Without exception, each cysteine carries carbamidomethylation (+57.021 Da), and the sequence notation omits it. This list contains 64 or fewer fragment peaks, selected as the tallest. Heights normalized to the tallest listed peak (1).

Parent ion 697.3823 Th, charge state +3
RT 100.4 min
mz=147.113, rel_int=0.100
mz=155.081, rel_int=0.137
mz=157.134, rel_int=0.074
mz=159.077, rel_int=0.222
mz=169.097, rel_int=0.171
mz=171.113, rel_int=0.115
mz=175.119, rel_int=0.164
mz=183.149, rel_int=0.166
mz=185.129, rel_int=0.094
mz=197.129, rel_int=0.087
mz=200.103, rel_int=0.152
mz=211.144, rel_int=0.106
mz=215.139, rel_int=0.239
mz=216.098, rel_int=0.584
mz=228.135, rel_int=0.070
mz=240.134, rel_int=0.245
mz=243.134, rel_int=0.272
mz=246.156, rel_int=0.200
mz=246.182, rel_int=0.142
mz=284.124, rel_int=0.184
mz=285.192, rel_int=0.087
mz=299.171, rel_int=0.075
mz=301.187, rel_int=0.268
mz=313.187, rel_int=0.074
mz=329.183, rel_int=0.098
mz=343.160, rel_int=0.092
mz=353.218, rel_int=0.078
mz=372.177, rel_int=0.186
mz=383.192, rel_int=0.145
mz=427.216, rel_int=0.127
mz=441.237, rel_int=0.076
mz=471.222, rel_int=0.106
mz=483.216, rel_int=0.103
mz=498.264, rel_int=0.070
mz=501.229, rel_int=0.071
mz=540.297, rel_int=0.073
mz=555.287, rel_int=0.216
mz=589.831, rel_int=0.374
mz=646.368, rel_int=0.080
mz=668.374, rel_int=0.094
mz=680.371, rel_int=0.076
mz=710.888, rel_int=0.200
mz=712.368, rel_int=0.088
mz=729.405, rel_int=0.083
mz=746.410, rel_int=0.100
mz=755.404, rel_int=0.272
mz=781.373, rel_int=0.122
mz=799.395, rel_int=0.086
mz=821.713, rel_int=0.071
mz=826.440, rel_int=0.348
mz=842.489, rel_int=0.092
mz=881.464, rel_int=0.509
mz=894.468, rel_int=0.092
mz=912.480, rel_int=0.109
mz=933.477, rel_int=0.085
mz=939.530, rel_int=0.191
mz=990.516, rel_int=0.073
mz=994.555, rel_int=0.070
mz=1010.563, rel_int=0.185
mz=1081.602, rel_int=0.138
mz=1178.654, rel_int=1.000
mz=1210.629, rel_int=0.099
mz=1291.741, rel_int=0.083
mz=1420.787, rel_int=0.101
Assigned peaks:
ion	m/z
y12	1178.654
b3	216.098
y12(2+)	589.831
y8	826.440
y7	755.404
a4	301.187
PAA internal	240.134
b2	159.077
y5	555.287
y9	939.530
y10	1010.563
PA internal	169.097
LP-28 internal	183.149
AGA internal	200.103
y2	246.182
y11	1081.602
GL internal	171.113
b11	912.480
LP internal	211.144
b6-18	483.216
y1	147.113
b4	329.183
AL internal	185.129
y6	668.374
b11-18	894.468
GLGD internal	343.160
b10	799.395
y13	1291.741
y13(2+)	646.368
ALPA internal	353.218
VAGA internal	299.171
AL-28 internal	157.134
AGAL internal	313.187
b6	501.229
GGL internal	228.135
y4	498.264
Assignment: TGGLGDVAGALPAALASLGHDVK
Est. probability: 0.99
Close rivals: none
PTMs: none
Calculated monoisotopic mass: 2089.1168 Da
Precursor error: +4.0 ppm
Intensity explained: 63%
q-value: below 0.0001
From protein: Glycogen synthase (glgA, Q1DCS0)
Location: 16-38
Residues the ladder does not order: T1-G2, G5-D6, V7-A10, H20-D21

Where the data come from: Sampled organism(s): Myxococcus xanthus DK 1622. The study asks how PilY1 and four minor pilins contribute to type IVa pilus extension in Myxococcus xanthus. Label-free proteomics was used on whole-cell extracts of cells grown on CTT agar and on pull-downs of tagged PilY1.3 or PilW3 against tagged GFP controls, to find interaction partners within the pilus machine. Experimental condition: strain: DK1622 derivative. Digested with trypsin. Run on Q Exactive.